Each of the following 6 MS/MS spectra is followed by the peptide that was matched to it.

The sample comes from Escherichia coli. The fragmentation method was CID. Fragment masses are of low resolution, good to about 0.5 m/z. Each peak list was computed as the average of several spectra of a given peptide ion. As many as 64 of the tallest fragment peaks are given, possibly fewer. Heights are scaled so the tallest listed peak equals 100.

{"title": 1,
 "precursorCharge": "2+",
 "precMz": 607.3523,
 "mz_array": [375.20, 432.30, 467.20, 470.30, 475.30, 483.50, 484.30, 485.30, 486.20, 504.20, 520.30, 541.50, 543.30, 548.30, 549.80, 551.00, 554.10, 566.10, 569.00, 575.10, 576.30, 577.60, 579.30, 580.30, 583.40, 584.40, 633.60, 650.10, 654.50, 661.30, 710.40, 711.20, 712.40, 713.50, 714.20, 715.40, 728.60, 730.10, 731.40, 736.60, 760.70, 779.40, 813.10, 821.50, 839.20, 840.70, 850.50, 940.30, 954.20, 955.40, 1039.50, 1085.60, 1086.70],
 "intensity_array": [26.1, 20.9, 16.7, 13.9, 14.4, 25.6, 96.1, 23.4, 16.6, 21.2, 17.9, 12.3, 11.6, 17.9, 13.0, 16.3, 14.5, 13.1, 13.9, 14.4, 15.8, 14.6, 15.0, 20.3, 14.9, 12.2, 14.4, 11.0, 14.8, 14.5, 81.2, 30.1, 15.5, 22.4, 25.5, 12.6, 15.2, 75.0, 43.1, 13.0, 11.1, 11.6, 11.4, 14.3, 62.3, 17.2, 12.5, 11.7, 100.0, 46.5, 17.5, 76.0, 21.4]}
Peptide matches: {"KMDELLPLVR": 0.99}
Fragment matches: 954.20: y8 | 484.30: y4 | 710.40: y6 | 1085.60: y9 | 730.10: b6 | 839.20: y7 | 375.20: b3 | 485.30: y4 isotope | 1086.70: y9 isotope | 504.20: b4 | 580.30: y5-NH3 | 1039.50: b9 | 467.20: y4-NH3 | 940.30: b8 | 543.30: y9++

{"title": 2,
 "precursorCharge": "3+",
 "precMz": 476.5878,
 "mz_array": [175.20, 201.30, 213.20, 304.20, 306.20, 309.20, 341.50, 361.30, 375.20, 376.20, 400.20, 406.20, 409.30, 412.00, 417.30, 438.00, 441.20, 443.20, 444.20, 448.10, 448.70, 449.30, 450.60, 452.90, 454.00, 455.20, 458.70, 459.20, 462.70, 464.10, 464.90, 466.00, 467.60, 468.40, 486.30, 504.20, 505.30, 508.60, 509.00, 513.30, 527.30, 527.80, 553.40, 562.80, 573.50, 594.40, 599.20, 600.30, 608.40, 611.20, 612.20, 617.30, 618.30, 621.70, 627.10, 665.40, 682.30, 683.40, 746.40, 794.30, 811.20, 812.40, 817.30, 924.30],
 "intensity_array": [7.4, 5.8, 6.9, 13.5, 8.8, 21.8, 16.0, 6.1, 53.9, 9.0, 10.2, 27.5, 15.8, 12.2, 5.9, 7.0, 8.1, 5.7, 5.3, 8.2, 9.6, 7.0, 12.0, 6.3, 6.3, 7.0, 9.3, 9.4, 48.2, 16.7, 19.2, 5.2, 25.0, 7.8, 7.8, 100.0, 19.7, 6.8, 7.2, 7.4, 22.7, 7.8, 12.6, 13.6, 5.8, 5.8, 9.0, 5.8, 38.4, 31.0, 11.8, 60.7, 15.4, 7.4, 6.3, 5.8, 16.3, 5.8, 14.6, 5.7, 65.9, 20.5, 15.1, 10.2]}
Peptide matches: {"IVAQAQAEIEAER": 0.99}
Fragment matches: 504.20: y4 | 811.20: b8 | 617.30: y5 | 375.20: y3 | 462.70: b9++ | 608.40: y11++ | 611.20: b6 | 406.20: b8++ | 527.30: b10++ | 309.20: y5++ | 505.30: y4 isotope | 682.30: b7 | 341.50: b7++ | 409.30: y7++ | 618.30: y5 isotope | 817.30: y7 | 746.40: y6 | 562.80: b11++ | 304.20: y2 | 412.00: b4 | 612.20: b6 isotope | 924.30: b9 | 599.20: y5-H2O or y11-H2O++ | 376.20: y3 isotope | 306.20: b6++ | 175.20: y1 | 509.00: y9++ | 213.20: b2 | 683.40: b7 isotope | 794.30: b8-NH3

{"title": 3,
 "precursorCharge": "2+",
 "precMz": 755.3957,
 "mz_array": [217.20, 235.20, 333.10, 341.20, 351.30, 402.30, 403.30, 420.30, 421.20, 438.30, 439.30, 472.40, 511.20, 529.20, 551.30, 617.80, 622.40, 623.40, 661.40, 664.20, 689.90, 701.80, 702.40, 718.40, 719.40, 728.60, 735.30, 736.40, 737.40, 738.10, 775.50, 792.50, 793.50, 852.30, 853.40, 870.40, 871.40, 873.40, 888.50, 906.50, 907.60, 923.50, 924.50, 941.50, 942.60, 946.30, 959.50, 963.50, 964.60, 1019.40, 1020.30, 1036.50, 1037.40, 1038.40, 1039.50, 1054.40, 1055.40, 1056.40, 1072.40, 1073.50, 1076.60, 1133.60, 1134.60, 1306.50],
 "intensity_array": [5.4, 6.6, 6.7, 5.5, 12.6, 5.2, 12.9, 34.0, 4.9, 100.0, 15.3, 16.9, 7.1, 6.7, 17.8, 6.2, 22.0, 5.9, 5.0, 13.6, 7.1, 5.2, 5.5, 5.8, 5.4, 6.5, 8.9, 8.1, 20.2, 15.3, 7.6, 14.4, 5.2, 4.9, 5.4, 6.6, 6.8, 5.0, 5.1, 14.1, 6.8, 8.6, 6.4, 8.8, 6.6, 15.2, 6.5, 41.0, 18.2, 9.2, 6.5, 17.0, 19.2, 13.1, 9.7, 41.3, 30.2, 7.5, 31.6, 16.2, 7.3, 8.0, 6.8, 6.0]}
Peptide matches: {"MGSTGIGNGIAIPHGK": 0.99}
Fragment matches: 438.30: y4 | 963.50: y10 | 420.30: y4-H2O | 1072.40: b12 | 622.40: y6 | 964.60: y10 isotope | 551.30: y5 | 1073.50: b12 isotope | 439.30: y4 isotope | 792.50: y8 | 906.50: y9 | 735.30: y7 | 941.50: b11-H2O | 1133.60: y12 | 1076.60: y11 | 689.90: y15++ | 907.60: y9 isotope | 871.40: b10-NH3 | 1134.60: y12 isotope | 529.20: b6-H2O | 870.40: b10-H2O | 942.60: b11-H2O isotope | 959.50: b11 | 617.80: y13++ | 1306.50: b14 | 623.40: y6 isotope | 341.20: y3 | 793.50: y8 isotope | 661.40: y14++

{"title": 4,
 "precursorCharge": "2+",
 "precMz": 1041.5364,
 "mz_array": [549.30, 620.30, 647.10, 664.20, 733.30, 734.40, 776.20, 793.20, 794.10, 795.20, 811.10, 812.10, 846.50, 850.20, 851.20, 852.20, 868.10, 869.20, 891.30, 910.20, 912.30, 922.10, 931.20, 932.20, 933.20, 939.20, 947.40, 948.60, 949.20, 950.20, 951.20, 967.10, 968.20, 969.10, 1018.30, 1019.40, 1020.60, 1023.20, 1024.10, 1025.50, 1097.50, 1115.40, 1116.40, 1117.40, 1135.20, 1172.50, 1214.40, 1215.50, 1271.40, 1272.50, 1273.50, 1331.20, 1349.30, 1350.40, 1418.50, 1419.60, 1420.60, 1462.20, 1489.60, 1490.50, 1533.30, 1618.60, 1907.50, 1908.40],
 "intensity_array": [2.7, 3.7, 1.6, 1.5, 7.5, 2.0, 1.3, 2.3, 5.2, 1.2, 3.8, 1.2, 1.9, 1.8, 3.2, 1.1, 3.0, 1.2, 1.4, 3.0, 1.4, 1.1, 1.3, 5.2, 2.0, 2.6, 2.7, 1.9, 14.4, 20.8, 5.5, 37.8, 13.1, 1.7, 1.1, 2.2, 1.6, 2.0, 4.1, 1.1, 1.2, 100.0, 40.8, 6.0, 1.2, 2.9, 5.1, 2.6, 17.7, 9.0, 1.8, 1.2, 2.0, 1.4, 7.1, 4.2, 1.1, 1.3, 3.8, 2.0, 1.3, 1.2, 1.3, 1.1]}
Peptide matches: {"NGEYEAFGVPATILANFLR": 0.99}
Fragment matches: 1115.40: y10 | 1116.40: y10 isotope | 967.10: b9 | 950.20: b9-NH3 | 1271.40: y12 | 949.20: b9-H2O | 968.20: b9 isotope | 1272.50: y12 isotope | 733.30: y6 | 1418.50: y13 | 951.20: b9-NH3 isotope | 794.10: b7-NH3 | 1214.40: y11 | 1419.60: y13 isotope | 811.10: b7 | 1489.60: y14 | 620.30: y5 | 851.20: b8-NH3 | 868.10: b8 | 947.40: y8 | 1215.50: y11 isotope | 939.20: a9 | 793.20: b7-H2O | 734.40: y6 isotope | 1490.50: y14 isotope | 948.60: y8 isotope | 812.10: b7 isotope | 795.20: b7-NH3 isotope | 869.20: b8 isotope | 852.20: b8-NH3 isotope

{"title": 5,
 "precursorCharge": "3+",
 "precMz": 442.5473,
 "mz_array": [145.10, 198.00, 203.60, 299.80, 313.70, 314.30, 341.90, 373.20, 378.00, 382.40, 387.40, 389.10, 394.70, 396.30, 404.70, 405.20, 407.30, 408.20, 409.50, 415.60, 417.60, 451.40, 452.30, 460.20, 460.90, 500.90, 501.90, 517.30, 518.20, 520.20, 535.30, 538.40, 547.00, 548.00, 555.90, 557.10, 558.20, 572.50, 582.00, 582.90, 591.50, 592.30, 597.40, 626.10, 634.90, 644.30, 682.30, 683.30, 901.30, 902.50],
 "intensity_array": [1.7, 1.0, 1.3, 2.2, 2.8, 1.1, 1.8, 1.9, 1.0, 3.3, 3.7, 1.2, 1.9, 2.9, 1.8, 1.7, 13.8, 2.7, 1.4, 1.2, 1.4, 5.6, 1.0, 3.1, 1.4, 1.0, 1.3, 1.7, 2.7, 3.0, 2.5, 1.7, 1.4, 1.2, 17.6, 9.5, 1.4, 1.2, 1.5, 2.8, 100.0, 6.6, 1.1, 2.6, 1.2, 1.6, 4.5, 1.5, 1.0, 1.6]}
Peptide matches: {"GSAAHGYFQPYK": 0.99}
Fragment matches: 591.50: y10++ | 555.90: y9++ | 407.30: y3 | 451.40: b9-H2O++ | 682.30: y5 | 387.40: b8-H2O++ | 460.20: b9++ | 520.20: y8++ | 313.70: b7-H2O++ | 408.20: y3 isotope | 518.20: y4-NH3 | 535.30: y4 | 683.30: y5 isotope

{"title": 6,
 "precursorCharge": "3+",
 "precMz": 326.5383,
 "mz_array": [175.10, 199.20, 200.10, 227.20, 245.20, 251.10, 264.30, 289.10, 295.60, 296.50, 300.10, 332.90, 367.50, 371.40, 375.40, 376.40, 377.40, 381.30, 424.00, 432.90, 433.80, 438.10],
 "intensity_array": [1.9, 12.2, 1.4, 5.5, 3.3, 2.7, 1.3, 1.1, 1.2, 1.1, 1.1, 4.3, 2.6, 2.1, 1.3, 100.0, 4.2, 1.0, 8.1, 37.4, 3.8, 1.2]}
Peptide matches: {"LLSHRPVR": 0.99}
Fragment matches: 376.40: y6++ | 432.90: y7++ | 199.20: a2 | 424.00: y7-H2O++ | 227.20: b2 | 332.90: y5++ | 371.40: y3